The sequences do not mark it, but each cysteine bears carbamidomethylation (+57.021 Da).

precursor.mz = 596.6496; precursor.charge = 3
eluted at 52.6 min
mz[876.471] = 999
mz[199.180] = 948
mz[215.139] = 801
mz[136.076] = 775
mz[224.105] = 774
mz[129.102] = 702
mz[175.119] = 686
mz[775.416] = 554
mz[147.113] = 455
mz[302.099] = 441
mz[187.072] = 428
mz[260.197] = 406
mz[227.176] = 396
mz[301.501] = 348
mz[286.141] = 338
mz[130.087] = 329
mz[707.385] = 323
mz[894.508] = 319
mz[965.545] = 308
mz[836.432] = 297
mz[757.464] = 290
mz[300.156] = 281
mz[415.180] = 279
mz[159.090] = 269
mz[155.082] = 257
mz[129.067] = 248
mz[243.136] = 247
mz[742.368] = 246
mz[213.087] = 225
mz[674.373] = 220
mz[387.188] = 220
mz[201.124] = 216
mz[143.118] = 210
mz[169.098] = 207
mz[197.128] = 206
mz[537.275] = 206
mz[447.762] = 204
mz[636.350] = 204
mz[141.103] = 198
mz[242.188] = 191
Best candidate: LLDGEVDAVTTDDAILK (90%)
Modified residues: none
Calculated mass: 1786.9200 Da
Precursor error: +3.9 ppm
Matched intensity: 46%
Bonds covered: 7 of 16
Order not fixed by the main ion series: D3-D7, A8-V9, D12-I15
Fragment assignments: 876.471 (y8) | 199.180 (a2) | 129.102 (y1-H2O) | 775.416 (y7) | 147.113 (y1) | 302.099 (internal DGE) | 260.197 (y2) | 227.176 (b2) | 286.141 (internal LDG) | 130.087 (y1-NH3) | 300.156 (internal DAI) | 415.180 (internal LDGE) | 742.368 (b7) | 674.373 (y6) | 387.188 (internal DAVT) | 242.188 (y2-H2O)

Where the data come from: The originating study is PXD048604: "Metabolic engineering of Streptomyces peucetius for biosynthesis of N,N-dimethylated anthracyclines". The sample originates from Streptomyces peucetius subsp. caesius. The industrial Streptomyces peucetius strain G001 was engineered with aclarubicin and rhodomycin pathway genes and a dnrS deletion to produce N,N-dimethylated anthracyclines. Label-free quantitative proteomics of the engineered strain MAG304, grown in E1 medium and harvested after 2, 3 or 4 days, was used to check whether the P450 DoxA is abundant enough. The sample was digested using trypsin. Which instrument and fragmentation? Q Exactive HF and HCD.